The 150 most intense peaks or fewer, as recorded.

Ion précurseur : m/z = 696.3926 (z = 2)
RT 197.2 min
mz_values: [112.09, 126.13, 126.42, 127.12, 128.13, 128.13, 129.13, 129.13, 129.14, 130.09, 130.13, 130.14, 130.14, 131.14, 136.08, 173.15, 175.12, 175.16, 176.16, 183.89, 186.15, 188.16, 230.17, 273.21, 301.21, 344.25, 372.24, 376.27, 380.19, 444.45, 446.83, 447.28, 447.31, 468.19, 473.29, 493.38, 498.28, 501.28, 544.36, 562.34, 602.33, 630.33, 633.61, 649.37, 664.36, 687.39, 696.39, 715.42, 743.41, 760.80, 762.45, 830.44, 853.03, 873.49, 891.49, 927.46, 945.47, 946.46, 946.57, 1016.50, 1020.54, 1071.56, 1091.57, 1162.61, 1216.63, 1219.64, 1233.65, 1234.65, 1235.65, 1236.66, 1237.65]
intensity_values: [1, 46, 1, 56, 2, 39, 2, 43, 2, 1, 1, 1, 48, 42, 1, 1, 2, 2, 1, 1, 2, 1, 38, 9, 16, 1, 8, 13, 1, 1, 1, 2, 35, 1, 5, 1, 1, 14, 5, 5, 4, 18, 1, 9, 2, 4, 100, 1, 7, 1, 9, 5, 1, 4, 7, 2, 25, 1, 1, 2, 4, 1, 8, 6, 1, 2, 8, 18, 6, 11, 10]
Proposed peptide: (+229.16)-AAEELSDAK(+229.16)
Certainty: near certain, 99%
Molecular formula: C54[13C]8H104N12[15N]2O21 | Share of listed intensity explained: 87% | Backbone bonds with an ion: 8 of 8 | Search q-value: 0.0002 | Organism: Chlamydomonas reinhardtii | Observed mass: 1390.771 Da
Peak identities: reporter ion (126.13) | reporter ion (127.12) | reporter ion (128.13) | reporter ion (128.13) | reporter ion (129.13) | reporter ion (129.13) | reporter ion (129.14) | reporter ion (130.13) | reporter ion (130.14) | reporter ion (130.14) | reporter ion (131.14) | tag ion (230.17) | a1 (273.21) | b1 (301.21) | a2 (344.25) | b2 (372.24) | y1 (376.27) | y2 (447.31) | a3 (473.29) | b3 (501.28) | y3 (562.34) | a4 (602.33) | b4 (630.33) | y4 (649.37) | p-H2O++ (687.39) | p++ (696.39) | b5 (743.41) | y5 (762.45) | b6 (830.44) | y6-H2O (873.49) | y6 (891.49) | b7-H2O (927.46) | b7 (945.47) | b8 (1016.50) | y7 (1020.54) | y8 (1091.57)

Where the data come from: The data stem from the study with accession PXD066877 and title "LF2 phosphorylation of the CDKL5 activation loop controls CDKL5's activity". Sample origin: Chlamydomonas reinhardtii. Recorded for this sample: method: TMT 6-plex, Q Exactive Plus. Peptides were generated by digestion with trypsin. These are HCD spectra.